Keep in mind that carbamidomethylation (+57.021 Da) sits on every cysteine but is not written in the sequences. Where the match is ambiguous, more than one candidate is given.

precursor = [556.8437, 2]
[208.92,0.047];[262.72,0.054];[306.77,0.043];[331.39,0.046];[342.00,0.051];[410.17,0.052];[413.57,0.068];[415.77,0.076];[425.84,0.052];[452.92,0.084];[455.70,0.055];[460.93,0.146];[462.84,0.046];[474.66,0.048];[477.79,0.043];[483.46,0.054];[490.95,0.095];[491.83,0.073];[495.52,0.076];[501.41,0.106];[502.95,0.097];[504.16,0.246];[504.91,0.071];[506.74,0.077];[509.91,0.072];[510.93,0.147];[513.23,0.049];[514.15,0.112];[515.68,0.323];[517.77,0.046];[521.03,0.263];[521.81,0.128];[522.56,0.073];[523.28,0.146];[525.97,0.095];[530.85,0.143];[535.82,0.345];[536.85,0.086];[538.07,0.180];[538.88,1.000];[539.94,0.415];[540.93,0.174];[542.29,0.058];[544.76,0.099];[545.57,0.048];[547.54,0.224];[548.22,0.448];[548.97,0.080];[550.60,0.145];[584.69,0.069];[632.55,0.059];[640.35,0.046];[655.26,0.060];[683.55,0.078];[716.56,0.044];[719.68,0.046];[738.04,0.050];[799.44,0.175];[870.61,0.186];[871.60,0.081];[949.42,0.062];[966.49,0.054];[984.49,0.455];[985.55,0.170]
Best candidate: KNALNAAVLAK - confident
Mods: none | Elemental formula: C49H89N15O14 | Matched intensity: 24% | Bonds covered: 5 of 10 | Stretches of unproven order: L4-A6, A7-A10
Marked peaks:
b4-17: 410.17
y5: 501.41
a5: 513.23
b5-18: 523.28
prec-18(2+): 548.22
y8: 799.44
y9: 870.61
y9 M+1: 871.60
b10-17: 949.42
b10: 966.49
y10: 984.49
y10 M+1: 985.55

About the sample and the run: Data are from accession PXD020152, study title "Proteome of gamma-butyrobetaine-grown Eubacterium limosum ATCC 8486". The material is from Eubacterium limosum. Recorded for this sample: strain: ATCC 8486; genome: CP019962.1; material: cells; treatment: gamma-butyrobetaine as growth substrate; dose: 50 mM; medium: defined anaerobic low salt medium. Peptides were produced with trypsin as the protease. MS used: Orbitrap Fusion. Expect fragment mass errors of up to 0.5 m/z.